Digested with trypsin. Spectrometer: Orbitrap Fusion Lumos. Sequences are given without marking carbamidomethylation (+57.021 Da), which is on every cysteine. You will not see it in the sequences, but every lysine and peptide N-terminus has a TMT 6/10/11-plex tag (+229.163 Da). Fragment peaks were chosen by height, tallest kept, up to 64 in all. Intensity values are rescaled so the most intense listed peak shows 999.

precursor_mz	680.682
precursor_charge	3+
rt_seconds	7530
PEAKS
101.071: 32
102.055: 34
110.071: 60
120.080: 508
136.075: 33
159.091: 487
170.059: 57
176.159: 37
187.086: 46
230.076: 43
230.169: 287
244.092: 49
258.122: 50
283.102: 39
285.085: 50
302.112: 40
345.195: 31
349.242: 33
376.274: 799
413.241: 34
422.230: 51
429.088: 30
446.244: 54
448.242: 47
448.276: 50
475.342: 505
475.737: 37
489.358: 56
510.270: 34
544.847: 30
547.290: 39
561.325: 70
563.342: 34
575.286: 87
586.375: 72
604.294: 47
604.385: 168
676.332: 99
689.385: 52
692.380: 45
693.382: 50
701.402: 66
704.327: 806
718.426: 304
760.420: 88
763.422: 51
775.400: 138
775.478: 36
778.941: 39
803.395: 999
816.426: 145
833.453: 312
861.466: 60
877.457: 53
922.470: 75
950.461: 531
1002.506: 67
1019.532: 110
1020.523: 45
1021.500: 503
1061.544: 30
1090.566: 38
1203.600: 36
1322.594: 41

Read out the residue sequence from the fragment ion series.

Precursor m/z = 680.682, charge = 3+, neutral mass = 2039.024 Da.

y-ion ladder, read starting at the C-terminus, from H2O plus a proton (19.018):
y1 376.274: +357.256 = K(+229.16)
y2 475.342: +99.068 = V
y3 604.385: +129.043 = E
y4 718.426: +114.041 = N
y5 833.453: +115.027 = a mass that would fit D
y6 1019.532: +186.079 = W
y7 1090.566: +71.034 = A
Spacing between the final y ion and MH+: 949.47 = a gap, left open

b series, read from the N-terminus, starting from a proton (1.007):
b2 446.244: +445.237 = maybe D + T, or E + S, after taking off the terminal +229.16; order not shown
b3 575.286: +129.042 = E
b4 704.327: +129.041 = E
b5 803.395: +99.068 = V
b6 950.461: +147.066 = F
b7 1021.500: +71.039 = A
b9 1322.594: +301.094 = maybe D + W; order not shown

That gives [445.237]EEVFAW[115.027]NEVK; these steps do not settle the rest.

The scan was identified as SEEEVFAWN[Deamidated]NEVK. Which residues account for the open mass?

[TMT6plex]-SE weighs 445.238, for the gap of 445.237.
N[Deamidated] weighs 115.027, for the gap of 115.027.
The whole peptide comes to 2039.025 Da, against 2039.024 measured.

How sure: 0.98
Peaks accounted for: 376.27: y1 +K, 475.34: y2 +V, 604.39: y3 +E, 718.43: y4 +N, 833.45: y5 +N[Deamidated], 1019.53: y6 +W, 510.27: y6²⁺, 1090.57: y7 +A, 446.24: b2 +SE, 575.29: b3 +E, 704.33: b4 +E, 803.40: b5 +V, 950.46: b6 +F, 1021.50: b7 +A, 1322.59: b9 +WN[Deamidated], 586.38: y3-H2O, 701.40: y4-NH3, 816.43: y5-NH3, 1002.51: y6-NH3, 547.29: a3, 676.33: a4, 775.40: a5, 922.47: a6, 1020.52: prec²⁺, 230.08: internal N[Deamidated]N, 244.09: internal NE, 258.12: internal AW, 302.11: internal WN[Deamidated], 102.06: immonium E, 120.08: immonium F, 159.09: immonium W, 230.17: whole tag